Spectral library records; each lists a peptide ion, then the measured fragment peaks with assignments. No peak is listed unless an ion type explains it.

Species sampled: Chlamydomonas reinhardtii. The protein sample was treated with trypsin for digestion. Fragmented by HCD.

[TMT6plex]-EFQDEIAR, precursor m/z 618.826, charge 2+
112.0864, 17 (Imm-R-NH3)
120.0801, 8 (Imm-F)
158.0915, 24 (y1-NH3)
175.1180, 87 (y1)
229.1286, 27 (y2-NH3)
230.1687, 100 (cleaved tag)
331.2165, 23 (a1)
359.2107, 35 (b1)
359.2358, 14 (y3)
488.2793, 54 (y4)
506.2799, 7 (b2)
634.3400, 10 (b3)
731.3632, 5 (y6)
749.3635, 76 (b4)
850.4090, 9 (a5)
878.4055, 72 (b5)
991.4897, 8 (b6)
Probability correct: 99%

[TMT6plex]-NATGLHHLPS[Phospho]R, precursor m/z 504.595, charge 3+
110.0710, 100 (Imm-H)
112.0868, 9 (Imm-R-NH3)
158.0914, 8 (y1-NH3)
173.0912, 3 (int. AT)
175.1182, 31 (y1)
223.1542, 12 (int. LH-CO)
230.1691, 27 (cleaved tag)
244.1393, 8 (y2-H3PO4)
251.1491, 14 (int. LH)
296.1700, 12 (y5-H3PO4^2)
341.1914, 30 (y3-H3PO4)
344.2117, 7 (b1)
415.2488, 7 (b2)
454.2752, 11 (y4-H3PO4)
498.2828, 2 (b3-H2O)
516.2934, 14 (b3)
555.3071, 3 (b4-H2O)
573.3167, 37 (b4)
591.3336, 23 (y5-H3PO4)
658.4049, 15 (a5)
686.4038, 27 (b5)
728.3929, 2 (y6-H3PO4)
795.4665, 6 (a6)
823.4583, 9 (b6)
Probability correct: 99%

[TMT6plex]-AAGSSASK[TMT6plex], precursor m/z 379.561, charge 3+
230.1697, 100 (cleaved tag)
273.2115, 26 (a1)
301.2062, 10 (b1)
344.2480, 8 (a2)
372.2418, 9 (b2)
376.2745, 26 (y1)
429.2654, 15 (b3)
463.3061, 28 (y2)
488.3033, 7 (a4)
516.2969, 8 (b4)
575.3315, 5 (a5)
585.3170, 15 (b5-H2O)
603.3289, 6 (b5)
Probability correct: 99%